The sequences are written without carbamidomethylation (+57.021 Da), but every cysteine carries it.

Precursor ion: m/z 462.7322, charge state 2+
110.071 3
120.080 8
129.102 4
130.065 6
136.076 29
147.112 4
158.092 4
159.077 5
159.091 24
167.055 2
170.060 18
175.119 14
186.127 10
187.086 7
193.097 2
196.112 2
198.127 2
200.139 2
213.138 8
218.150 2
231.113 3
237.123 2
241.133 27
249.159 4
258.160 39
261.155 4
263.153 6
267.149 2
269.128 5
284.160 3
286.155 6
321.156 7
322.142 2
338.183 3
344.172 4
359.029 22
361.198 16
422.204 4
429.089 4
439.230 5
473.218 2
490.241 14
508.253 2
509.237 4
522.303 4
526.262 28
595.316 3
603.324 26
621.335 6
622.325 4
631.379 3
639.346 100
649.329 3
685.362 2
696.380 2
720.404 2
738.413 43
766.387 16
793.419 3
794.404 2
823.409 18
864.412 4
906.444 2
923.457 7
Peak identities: 136.08 = imm. Y | 158.09 = y1-NH3 | 159.08 = b2 | 159.09 = imm. W | 175.12 = y1 | 322.14 = b3 | 344.17 = y2-NH3 | 361.20 = y2 | 473.22 = y3-NH3 | 490.24 = y3 | 603.32 = y4 | 766.39 = y5 | 823.41 = y6
Sequence: TGYLEWR
Probability correct: 0.99
Mass error: -0.3 ppm
Bond coverage: 6 of 6
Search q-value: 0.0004
Residues the ladder does not order: none

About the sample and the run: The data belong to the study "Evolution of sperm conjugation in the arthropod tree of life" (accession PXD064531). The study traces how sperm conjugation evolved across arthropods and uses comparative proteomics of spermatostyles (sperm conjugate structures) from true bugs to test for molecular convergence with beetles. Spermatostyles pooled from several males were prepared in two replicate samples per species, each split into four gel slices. Sample conditions: organism: Cuerna striata; material: spermatostyles (pooled from several males); extract: SDS-PAGE gel slice, in-gel tryptic digest; fraction: gel slice 2. Proteins were cut into peptides with trypsin. Acquisition was done on Orbitrap Fusion Lumos.